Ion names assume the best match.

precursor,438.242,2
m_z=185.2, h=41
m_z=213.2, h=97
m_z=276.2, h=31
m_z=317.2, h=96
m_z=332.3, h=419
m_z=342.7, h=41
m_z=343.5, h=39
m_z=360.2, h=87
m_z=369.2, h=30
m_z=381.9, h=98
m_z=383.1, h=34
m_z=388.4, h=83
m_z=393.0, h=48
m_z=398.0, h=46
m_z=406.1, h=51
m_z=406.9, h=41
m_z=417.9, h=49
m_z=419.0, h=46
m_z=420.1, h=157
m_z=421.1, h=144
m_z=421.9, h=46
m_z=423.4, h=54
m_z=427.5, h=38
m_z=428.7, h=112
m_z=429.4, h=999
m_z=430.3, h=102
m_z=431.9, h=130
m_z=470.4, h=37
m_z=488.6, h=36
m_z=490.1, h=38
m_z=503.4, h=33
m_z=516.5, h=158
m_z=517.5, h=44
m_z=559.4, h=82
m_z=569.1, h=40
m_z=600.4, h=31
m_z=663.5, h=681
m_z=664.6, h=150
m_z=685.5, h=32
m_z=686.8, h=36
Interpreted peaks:
mz,ion
317.2,y3
388.4,y4
516.5,y5
663.5,y6
381.9,y7++
213.2,b2
360.2,b3
559.4,b5
470.4,b4-H2O
185.2,a2
332.3,a3
429.4,precursor-H2O++
517.5,y5 M+1
664.6,y6 M+1
Best hit: LVM[Oxidation]QAAAR
Certainty: 0.99
Other possibilities: none
Modified residues: oxidation on M3
Calculated mass: 874.4695 Da
Matched intensity: 67%
Cleavages seen: 5 of 7
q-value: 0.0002
Neutral mass: 874.469 Da

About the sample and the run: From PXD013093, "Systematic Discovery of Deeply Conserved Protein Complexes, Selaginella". Sample from Selaginella moellendorffii. Experimental condition: run type: fraction series; material: green tissue; extract: native protein extract, size exclusion chromatography; fraction: SEC fraction 05. The digesting enzyme was trypsin. Which instrument? Orbitrap Fusion Lumos. Low-resolution MS/MS; allow 0.5 m/z on fragment masses.